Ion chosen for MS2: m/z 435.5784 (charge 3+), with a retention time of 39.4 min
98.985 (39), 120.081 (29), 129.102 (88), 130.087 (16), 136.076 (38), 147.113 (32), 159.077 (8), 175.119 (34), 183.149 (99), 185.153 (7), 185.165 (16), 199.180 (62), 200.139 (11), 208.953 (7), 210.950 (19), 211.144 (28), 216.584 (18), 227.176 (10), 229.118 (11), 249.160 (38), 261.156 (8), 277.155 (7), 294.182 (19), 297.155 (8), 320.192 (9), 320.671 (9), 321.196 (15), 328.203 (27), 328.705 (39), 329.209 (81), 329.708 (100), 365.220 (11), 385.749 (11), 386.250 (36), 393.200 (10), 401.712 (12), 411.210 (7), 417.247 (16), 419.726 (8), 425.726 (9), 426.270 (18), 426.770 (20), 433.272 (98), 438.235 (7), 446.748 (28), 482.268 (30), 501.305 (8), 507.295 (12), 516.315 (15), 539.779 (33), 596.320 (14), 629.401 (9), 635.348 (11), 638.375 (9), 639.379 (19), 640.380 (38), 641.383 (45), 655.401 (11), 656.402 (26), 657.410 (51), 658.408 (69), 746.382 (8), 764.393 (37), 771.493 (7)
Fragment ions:
| m/z | ion |
|---|---|
| 147.113 | y1 +K |
| 294.182 | y2 +F |
| 365.220 | y3 +A |
| 507.295 | y5 +AA |
| 635.348 | y6 +Q |
| 764.393 | y7 +E |
| 446.748 | y8²⁺ +K |
| 482.268 | y9²⁺ +A |
| 539.779 | y10²⁺ +D |
| 596.320 | y11²⁺ +L |
| 227.176 | b2 +LL |
| 129.102 | y1-H2O |
| 130.087 | y1-NH3 |
| 277.155 | y2-NH3 |
| 746.382 | y7-H2O |
| 438.235 | y8-NH3²⁺ |
| 199.180 | a2 |
| 120.081 | imm(F) |
Likeliest peptide: LLDAKEQAAAFK (99%)
Modified residues: none | Theoretical neutral mass: 1303.7136 Da | Cleavages seen: 10 of 11 | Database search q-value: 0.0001 | Protein: ATP-dependent RNA helicase DHX29 (Dhx29, Q6PGC1) | Residues whose order the peaks leave open: none

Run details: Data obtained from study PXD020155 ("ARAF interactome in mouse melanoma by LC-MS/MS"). Source species: Mus musculus. Experimental condition: strain: NRAS-mutated mouse melanoma cells; material: cultured melanoma cells; medium: HAM F-12 with 10% fetal bovine serum; extract: anti-ARAF immunoprecipitation, on-bead tryptic digest. The proteins had been digested by trypsin. Setup: Q Exactive HF-X, HCD.